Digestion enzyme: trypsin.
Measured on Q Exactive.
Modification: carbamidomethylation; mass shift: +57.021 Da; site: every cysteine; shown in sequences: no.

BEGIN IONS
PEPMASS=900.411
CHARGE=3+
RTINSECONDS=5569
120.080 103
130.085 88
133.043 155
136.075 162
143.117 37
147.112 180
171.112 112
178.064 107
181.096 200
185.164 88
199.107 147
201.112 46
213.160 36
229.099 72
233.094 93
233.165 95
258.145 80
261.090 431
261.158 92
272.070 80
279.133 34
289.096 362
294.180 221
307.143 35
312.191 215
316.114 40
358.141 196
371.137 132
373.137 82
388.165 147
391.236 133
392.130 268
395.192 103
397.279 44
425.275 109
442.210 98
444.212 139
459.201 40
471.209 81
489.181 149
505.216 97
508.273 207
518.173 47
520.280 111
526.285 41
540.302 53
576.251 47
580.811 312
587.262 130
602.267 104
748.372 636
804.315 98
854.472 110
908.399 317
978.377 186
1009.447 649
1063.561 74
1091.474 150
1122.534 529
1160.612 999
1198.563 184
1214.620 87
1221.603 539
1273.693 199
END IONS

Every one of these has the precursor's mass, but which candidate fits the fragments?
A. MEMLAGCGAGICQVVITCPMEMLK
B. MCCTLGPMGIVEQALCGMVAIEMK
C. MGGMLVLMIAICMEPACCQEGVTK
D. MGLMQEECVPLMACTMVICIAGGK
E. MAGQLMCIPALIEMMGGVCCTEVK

Select A (MEMLAGCGAGICQVVITCPMEMLK). The matched b and y ions number 14 for A, 2 for B, 1 for C, 2 for D and 4 for E.

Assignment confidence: very high, 99%
Explained peaks: 130.085 -> y1-NH3, 133.043 -> C(cam) immonium, 143.117 -> int. GI-CO, 147.112 -> y1, 171.112 -> int. GI, 185.164 -> int. VI-CO, 213.160 -> int. VI, 229.099 -> int. PM, 233.094 -> a2, 261.090 -> b2, 289.096 -> int. CQ, 358.141 -> int. PME, 388.165 -> int. CQV, 391.236 -> y3, 392.130 -> b3, 459.201 -> int. GICQ, 489.181 -> int. PMEM, 505.216 -> b4, 518.173 -> int. CPME, 520.280 -> y4, 576.251 -> b5, 602.267 -> int. PMEML, 748.372 -> y6, 908.399 -> y7, 978.377 -> b10, 1009.447 -> y8, 1091.474 -> b11, 1122.534 -> y9, 1221.603 -> y10